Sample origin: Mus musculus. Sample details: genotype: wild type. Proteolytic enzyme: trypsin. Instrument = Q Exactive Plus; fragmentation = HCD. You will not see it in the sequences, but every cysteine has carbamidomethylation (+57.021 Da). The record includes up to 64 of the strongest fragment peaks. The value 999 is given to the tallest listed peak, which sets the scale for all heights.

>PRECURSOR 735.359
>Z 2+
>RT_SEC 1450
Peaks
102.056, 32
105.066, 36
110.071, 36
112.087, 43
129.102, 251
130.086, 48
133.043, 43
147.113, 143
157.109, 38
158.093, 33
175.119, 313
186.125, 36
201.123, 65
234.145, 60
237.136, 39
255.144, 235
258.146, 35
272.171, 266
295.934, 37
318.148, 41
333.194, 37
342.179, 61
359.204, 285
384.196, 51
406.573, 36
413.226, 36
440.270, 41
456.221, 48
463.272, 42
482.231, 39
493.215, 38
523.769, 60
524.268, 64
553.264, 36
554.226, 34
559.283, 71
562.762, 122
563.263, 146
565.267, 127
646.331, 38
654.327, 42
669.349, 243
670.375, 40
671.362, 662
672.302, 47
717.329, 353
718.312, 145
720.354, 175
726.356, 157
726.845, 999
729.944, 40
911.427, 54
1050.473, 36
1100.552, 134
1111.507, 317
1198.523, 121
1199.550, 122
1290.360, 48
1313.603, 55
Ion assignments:
m/z 175.12: y1 +R
m/z 272.17: y2 +P
m/z 359.20: y3 +S
m/z 559.28: y5 +AE
m/z 1313.60: y13
m/z 413.23: b4
m/z 654.33: b7 +PSG
m/z 911.43: b9 +QE
m/z 456.22: b9^2+
m/z 1111.51: b11 +AE
m/z 1198.52: b12 +S
m/z 157.11: y1-18
m/z 158.09: y1-17
m/z 255.14: y2-17
m/z 342.18: y3-17
m/z 726.36: parent-18^2+
m/z 726.85: parent-17^2+
m/z 102.06: immonium E
m/z 112.09: immonium R-17
First choice: RAQGPSGQEAESPR
How sure: near certain, 99%
Mods: none | Formula: C58H96N22O23 | Theoretical neutral mass: 1468.7019 Da | Matched intensity: 46% | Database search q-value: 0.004 | Organism: Mus musculus | Observed mass: 1468.703 Da | Order not fixed by the main ion series: A2-G4, P5-G7, Q8-E9, A10-E11